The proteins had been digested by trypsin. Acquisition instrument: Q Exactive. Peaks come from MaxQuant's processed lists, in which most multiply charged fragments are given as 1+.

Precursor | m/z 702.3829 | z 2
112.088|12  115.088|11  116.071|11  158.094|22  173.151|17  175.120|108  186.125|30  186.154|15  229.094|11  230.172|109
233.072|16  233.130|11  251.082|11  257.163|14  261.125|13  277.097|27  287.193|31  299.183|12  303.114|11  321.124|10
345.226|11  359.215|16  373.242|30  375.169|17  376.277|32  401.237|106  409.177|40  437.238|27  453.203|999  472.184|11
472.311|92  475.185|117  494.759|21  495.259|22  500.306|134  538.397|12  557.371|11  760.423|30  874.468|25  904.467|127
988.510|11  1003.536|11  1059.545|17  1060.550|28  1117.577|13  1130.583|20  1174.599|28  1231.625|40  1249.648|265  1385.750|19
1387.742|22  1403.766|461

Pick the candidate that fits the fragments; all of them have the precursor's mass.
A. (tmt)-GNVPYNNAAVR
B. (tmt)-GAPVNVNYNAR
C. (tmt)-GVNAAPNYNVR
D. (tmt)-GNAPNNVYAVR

A ((tmt)-GNVPYNNAAVR). In terms of matched b and y ions, the counts are 13 for A, 3 for B, 6 for C and 8 for D.

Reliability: 0.99
Ion assignments: 1403.766 = parent, 500.306 = b3, 904.467 = y8, 230.172 = cleaved tag, 175.120 = y1, 401.237 = b2, 472.311 = a3, 287.193 = b1, 760.423 = b5, 373.242 = a2, 874.468 = b6, 158.094 = y1-NH3, 1130.583 = b9, 1059.545 = b8, 375.169 = int. PYN, 257.163 = y2-NH3, 1117.577 = y10, 112.088 = imm(R-NH3), 988.510 = b7, 345.226 = y3, 1003.536 = y9